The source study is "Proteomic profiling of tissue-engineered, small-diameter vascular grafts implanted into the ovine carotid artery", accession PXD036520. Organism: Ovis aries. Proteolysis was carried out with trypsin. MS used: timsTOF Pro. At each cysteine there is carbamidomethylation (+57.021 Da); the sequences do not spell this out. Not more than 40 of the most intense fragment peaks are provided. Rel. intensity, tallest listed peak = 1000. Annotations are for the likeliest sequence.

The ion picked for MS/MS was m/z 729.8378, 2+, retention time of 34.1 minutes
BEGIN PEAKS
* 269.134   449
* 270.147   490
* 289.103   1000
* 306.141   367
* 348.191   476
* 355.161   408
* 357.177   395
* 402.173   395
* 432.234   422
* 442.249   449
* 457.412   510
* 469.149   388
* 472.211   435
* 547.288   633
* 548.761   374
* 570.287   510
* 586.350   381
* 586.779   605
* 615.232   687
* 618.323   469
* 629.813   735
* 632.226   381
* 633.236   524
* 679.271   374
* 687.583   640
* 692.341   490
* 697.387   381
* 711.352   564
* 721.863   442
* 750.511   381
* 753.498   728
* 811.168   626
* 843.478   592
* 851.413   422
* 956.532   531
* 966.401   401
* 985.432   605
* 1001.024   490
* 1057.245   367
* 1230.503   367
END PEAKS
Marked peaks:
348.191 b3
547.288 b5
966.401 y9-NH3
692.341 b6-H2O
Peptide candidates:
* SFLQAYGTQGCQV (confidence 60%)
Precursor neutral mass: 1457.661 Da